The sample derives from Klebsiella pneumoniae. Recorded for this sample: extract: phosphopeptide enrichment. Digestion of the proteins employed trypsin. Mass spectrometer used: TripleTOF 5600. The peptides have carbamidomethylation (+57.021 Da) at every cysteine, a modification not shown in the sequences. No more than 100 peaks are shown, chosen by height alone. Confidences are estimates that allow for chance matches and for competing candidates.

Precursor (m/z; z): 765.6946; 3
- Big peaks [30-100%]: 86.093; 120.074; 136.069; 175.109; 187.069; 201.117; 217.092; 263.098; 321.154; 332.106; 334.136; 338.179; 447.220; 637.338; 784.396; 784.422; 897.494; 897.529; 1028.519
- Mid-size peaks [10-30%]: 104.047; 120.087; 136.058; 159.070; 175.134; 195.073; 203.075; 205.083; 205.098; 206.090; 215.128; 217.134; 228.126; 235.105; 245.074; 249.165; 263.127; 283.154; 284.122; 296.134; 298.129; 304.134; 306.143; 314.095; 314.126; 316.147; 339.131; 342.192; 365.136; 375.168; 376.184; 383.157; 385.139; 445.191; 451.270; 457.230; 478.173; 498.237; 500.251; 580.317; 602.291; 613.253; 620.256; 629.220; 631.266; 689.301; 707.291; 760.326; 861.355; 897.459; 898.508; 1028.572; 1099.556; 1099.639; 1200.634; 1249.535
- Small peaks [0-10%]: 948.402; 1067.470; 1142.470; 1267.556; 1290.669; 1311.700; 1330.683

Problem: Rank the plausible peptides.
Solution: FDLSEDASTETAMIFGELYR
Probability: 0.99
Lower-ranked matches: -

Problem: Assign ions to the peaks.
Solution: 235.11 a2; 263.10 b2; 304.13 int(TAM); 321.15 y2-NH3; 332.11 int(SED); 338.18 y2; 376.18 b3; 445.19 int(DLSE); 447.22 int(IFGE); 451.27 y3; 580.32 y4; 637.34 y5; 707.29 b6; 760.33 b7-H2O; 784.40 y6; 897.49 y7; 948.40 b9-H2O; 1028.52 y8; 1099.56 y9; 1249.54 b12-H2O; 1267.56 b12

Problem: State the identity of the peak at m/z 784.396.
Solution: m/z 784.396 = y6; the last 6 residues (FGELYR), charge 1+.

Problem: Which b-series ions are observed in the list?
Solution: b2, b3, b6 and b12.

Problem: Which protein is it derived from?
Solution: Chemical-damaging agent resistance protein C (NUITMVK2_2890, A0A1B1LQX2), residues 143 to 162 (not unique: other genes encoding it, 2).

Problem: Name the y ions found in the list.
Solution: y2, y3, y4, y5, y6, y7, y8 and y9.